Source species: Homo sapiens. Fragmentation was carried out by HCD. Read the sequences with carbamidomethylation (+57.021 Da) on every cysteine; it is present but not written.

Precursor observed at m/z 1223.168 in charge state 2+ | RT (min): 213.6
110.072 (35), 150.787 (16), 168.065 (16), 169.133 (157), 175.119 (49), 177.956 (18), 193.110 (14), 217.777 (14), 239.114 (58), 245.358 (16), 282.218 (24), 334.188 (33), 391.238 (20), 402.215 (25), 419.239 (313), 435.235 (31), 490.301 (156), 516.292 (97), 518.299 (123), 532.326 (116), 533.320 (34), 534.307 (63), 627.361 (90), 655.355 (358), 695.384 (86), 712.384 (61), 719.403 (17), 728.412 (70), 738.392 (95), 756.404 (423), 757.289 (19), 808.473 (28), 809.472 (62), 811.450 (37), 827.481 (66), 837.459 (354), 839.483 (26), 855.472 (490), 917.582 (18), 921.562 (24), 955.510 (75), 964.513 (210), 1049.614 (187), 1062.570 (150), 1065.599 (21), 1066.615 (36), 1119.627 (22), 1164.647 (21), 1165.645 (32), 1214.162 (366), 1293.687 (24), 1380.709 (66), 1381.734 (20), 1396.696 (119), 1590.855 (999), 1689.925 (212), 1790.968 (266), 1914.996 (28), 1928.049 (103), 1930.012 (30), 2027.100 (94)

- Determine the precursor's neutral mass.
  2444.321 Da, from (m/z − 1.00728) × 2.

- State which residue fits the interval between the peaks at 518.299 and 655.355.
  The gap equals 137.056 and corresponds to histidine (H), which has a residue mass of 137.059.

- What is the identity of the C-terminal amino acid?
  R = arginine.

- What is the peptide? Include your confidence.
  [Gln->pyro-Glu]-QPIPVHTVPLSEDQLLYLPFR
Confidence: 99%

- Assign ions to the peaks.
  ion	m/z
y_13	1590.855
b_8	855.472
b_7	756.404
precursor-H2O++	1214.162
b_6	655.355
b_8-H2O	837.459
y_3	419.239
y_15	1790.968
y_14	1689.925
y_16++	964.513
y_8	1049.614
a_5	490.301
b_19++	1062.570
b_5	518.299
b_13	1396.696
y_4	532.326
y_16	1928.049
b_7-H2O	738.392
b_18	2027.100
a_6	627.361
y_5	695.384
y_16-H2O++	955.510
a_7	728.412
y_11	1380.709
a_8	827.481
internal PVHTV	534.307
internal HT	239.114
y_1	175.119
imm. H	110.072
internal PVH	334.188
internal PVHT	435.235
y_6	808.473
y_3-NH3	402.215
y_7	921.562
y_10	1293.687
y_9	1164.647
b_10	1065.599

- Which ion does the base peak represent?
  m/z 1590.855, ion y_13, the last 13 residues (PLSEDQLLYLPFR), charge 1+.

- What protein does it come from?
  Prostatic acid phosphatase (ACP3, P15309), residues 139 to 159.